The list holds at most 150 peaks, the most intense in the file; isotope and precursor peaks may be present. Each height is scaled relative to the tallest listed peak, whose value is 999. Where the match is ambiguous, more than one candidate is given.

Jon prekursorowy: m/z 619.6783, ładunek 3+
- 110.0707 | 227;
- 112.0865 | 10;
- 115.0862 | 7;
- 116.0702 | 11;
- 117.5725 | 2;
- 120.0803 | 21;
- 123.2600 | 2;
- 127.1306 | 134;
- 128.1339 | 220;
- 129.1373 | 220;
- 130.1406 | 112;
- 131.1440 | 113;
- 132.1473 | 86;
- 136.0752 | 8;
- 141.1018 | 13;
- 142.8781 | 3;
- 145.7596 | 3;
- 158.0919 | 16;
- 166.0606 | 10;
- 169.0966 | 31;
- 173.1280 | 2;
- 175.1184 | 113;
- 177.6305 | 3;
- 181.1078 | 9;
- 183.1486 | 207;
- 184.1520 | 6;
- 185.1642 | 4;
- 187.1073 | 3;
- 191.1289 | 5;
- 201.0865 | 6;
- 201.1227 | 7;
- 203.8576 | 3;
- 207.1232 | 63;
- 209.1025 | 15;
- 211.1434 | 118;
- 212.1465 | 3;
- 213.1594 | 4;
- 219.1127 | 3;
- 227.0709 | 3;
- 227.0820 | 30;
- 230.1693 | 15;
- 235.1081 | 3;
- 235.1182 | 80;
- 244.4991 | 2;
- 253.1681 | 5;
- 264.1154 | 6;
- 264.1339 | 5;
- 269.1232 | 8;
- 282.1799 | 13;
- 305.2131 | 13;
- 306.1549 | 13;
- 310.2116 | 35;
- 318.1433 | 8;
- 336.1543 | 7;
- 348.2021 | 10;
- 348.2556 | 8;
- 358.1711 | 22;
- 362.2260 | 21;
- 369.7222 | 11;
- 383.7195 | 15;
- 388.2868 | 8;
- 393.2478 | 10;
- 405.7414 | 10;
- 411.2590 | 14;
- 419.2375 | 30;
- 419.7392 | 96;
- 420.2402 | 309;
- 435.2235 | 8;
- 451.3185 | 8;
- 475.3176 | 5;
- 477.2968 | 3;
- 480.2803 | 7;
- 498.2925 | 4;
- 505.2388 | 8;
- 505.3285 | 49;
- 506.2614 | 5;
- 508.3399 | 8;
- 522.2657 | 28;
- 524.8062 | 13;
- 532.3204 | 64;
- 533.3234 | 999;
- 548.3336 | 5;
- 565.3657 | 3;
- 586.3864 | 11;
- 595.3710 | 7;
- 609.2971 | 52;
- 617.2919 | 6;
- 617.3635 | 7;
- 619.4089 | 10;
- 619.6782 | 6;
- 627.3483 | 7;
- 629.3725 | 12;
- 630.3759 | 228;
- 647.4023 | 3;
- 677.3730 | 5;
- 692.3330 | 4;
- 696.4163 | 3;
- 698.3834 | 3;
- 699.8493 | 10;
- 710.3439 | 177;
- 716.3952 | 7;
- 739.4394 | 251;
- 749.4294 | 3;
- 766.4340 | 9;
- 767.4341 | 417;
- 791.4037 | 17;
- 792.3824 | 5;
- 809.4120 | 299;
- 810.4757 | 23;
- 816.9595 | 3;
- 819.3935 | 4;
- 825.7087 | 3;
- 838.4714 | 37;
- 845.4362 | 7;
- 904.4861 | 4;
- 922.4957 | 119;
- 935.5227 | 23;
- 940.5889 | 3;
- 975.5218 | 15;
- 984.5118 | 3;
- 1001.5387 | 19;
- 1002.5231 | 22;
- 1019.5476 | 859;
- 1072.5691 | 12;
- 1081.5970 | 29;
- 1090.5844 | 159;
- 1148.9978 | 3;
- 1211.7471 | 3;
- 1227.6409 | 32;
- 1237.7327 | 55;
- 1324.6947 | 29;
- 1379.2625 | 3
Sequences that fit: {"(tmtpro)-DIPHAPIVTSFAER": 0.99}
Modifications: a TMTpro tag on the N-terminus
Molecular formula: C78[13C]7H134N20[15N]2O24
Theoretical neutral mass: 1856.0117 Da
Mass error: +0.7 ppm
Bond coverage: 11 of 13
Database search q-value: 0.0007
Annotated peaks:
110.0707 immonium H
112.0865 immonium R-NH3
120.0803 immonium F
127.1306 reporter ion
128.1339 reporter ion
129.1373 reporter ion
130.1406 reporter ion
131.1440 reporter ion
132.1473 reporter ion
141.1018 int. AP-CO
158.0919 y1-NH3
169.0966 int. AP
173.1280 int. VT-CO
175.1184 y1
181.1078 int. HA-CO
183.1486 int. IP-CO
184.1520 int. IP-CO 13C
185.1642 int. IV-CO
201.0865 int. AE
201.1227 int. VT
207.1232 int. PH-CO
209.1025 int. HA
211.1434 int. IP
212.1465 int. IP 13C
213.1594 int. IV
219.1127 int. FA
235.1081 int. SF
235.1182 int. PH
282.1799 int. API
305.2131 cleaved tag
306.1549 int. PHA
310.2116 int. PIV
318.1433 int. TSF-H2O
336.1543 int. TSF
348.2021 int. IPH
358.1711 y3-NH3
411.2590 int. PIVT
419.2375 int. IPHA
419.7392 b5^2+
420.2402 b1
435.2235 int. VTSF
498.2925 int. PIVTS
505.2388 y4-NH3
505.3285 a2
522.2657 y4
524.8062 b7^2+
533.3234 b2
609.2971 y5
619.6782 precursor^3+
630.3759 b3
692.3330 y6-H2O
710.3439 y6
739.4394 a4
749.4294 b4-H2O
767.4341 b4
791.4037 y7-H2O
792.3824 y7-NH3
809.4120 y7
810.4757 a5
838.4714 b5
904.4861 y8-H2O
922.4957 y8
935.5227 b6
1001.5387 y9-H2O
1002.5231 y9-NH3
1019.5476 y9
1072.5691 y10-H2O
1090.5844 y10
1227.6409 y11
1324.6947 y12

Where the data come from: The enzyme used for digestion was trypsin. Acquisition instrument: Orbitrap Exploris 480. Processing: isotope clusters collapsed and converted to charge 1; other peaks left as measured.